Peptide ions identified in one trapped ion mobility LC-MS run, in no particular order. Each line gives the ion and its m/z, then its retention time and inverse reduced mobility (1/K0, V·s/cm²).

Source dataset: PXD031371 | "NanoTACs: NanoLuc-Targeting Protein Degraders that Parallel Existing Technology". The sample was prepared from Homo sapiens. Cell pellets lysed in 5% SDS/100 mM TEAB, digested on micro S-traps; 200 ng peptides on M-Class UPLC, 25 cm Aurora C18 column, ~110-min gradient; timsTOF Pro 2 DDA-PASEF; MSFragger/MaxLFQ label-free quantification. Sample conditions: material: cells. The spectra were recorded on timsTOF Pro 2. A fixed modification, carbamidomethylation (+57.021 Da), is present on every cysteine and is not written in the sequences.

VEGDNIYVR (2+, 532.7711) RT 45.4 min; 1/K0 = 0.840
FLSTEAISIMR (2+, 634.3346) RT 86.3 min; 1/K0 = 0.897
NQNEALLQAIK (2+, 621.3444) RT 65.2 min; 1/K0 = 0.922
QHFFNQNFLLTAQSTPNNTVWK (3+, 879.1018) RT 94.6 min; 1/K0 = 0.966
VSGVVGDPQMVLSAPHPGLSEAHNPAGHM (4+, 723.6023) RT 81.9 min; 1/K0 = 0.917
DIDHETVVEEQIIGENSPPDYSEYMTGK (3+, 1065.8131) RT 95.6 min; 1/K0 = 1.029
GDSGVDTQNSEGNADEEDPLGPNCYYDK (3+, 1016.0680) RT 72.6 min; 1/K0 = 0.984
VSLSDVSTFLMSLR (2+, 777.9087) RT 114.7 min; 1/K0 = 1.009
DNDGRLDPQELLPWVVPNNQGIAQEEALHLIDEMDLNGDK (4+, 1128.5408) RT 114.6 min; 1/K0 = 0.968
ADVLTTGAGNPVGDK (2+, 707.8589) RT 54.0 min; 1/K0 = 0.961
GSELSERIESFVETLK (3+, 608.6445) RT 102.6 min; 1/K0 = 0.835
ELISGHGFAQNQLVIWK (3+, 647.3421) RT 90.3 min; 1/K0 = 0.823
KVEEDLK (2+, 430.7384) RT 11.7 min; 1/K0 = 0.770
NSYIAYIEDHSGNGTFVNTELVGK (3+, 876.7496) RT 93.7 min; 1/K0 = 0.963
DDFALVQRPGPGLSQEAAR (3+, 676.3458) RT 72.6 min; 1/K0 = 0.857
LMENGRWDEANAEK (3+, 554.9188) RT 47.5 min; 1/K0 = 0.757
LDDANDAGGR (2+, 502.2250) RT 12.0 min; 1/K0 = 0.794
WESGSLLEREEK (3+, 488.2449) RT 53.7 min; 1/K0 = 0.809
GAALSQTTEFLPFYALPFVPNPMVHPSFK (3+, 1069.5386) RT 114.3 min; 1/K0 = 1.052
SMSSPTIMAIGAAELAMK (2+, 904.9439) RT 102.7 min; 1/K0 = 1.087
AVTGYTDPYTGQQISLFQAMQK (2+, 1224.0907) RT 97.7 min; 1/K0 = 1.244
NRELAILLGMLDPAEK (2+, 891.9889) RT 107.5 min; 1/K0 = 1.081
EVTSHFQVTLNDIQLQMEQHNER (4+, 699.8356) RT 88.3 min; 1/K0 = 0.926
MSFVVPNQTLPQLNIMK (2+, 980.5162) RT 102.4 min; 1/K0 = 1.135
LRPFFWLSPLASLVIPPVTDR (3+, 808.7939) RT 118.1 min; 1/K0 = 0.929
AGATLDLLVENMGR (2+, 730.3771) RT 93.7 min; 1/K0 = 0.971
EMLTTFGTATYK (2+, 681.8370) RT 71.5 min; 1/K0 = 0.930
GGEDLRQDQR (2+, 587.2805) RT 11.6 min; 1/K0 = 0.859
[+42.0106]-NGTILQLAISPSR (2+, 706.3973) RT 54.4 min; 1/K0 = 0.964
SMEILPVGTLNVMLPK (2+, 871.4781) RT 107.0 min; 1/K0 = 1.076
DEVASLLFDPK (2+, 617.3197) RT 92.2 min; 1/K0 = 0.922
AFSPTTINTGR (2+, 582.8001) RT 51.2 min; 1/K0 = 0.868
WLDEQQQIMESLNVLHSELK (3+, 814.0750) RT 107.2 min; 1/K0 = 1.029
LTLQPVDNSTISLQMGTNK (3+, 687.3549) RT 88.7 min; 1/K0 = 0.924
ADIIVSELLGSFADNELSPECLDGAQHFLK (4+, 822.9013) RT 113.7 min; 1/K0 = 0.887
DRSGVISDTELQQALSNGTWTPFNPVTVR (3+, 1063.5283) RT 107.0 min; 1/K0 = 1.038
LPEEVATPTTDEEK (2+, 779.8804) RT 53.3 min; 1/K0 = 0.969
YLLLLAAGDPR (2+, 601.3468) RT 89.5 min; 1/K0 = 0.921
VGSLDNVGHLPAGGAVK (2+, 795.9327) RT 59.2 min; 1/K0 = 1.038
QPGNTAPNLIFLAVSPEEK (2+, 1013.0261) RT 98.3 min; 1/K0 = 1.147
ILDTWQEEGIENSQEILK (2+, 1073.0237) RT 93.6 min; 1/K0 = 1.173
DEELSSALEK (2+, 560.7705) RT 54.0 min; 1/K0 = 0.853
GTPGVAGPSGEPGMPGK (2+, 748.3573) RT 57.2 min; 1/K0 = 0.975